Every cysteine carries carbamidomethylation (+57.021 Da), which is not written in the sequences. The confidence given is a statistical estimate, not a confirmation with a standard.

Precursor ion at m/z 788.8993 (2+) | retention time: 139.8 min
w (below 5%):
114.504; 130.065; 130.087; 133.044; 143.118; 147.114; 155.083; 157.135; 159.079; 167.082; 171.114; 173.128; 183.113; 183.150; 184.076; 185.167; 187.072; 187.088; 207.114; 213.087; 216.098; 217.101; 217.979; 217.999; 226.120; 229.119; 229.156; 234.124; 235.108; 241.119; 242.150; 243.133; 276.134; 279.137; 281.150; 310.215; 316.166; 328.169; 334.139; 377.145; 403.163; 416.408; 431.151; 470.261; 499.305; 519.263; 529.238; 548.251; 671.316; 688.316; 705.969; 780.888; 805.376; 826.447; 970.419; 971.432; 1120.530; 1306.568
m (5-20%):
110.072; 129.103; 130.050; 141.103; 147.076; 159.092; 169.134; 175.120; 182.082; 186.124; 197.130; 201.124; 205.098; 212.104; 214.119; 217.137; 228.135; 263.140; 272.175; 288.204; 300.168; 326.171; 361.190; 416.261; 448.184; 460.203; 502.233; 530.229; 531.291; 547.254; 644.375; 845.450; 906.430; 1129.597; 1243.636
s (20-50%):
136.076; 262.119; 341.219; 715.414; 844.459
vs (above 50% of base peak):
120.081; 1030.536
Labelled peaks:
120.081 imm F
159.079 a2
159.092 imm W
175.120 y1
186.124 NV-CO internal
187.072 b2
201.124 LD-CO internal
214.119 NV internal
229.119 LD internal
234.124 FN-CO internal
242.150 QL internal
262.119 FN internal
288.204 y2
334.139 b3
361.190 FNV internal
377.145 DFN internal
416.261 y3
431.151 b4-NH3
448.184 b4
470.261 LDQL internal
529.238 b5-H2O
530.229 b5-NH3
531.291 y4
547.254 b5
644.375 y5
715.414 y6
826.447 y7-H2O
844.459 y7
1030.536 y8
1129.597 y9
1243.636 y10
Proposed peptide: ADFNVWEALDQLR (secure)
PTMs: none | Chemical formula: C71H105N19O22 | Calculated monoisotopic mass: 1575.7682 Da | Precursor mass error: +10.1 ppm | Intensity explained: 54% | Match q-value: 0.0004 | Protein: glutathione transferase (NEMVEDRAFT_v1g226731, A7S182) | Location: 157-169

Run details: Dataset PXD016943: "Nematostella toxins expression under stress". The analysed material came from Nematostella vectensis. Enzymatic digestion was performed using trypsin. These are HCD spectra acquired on Q Exactive.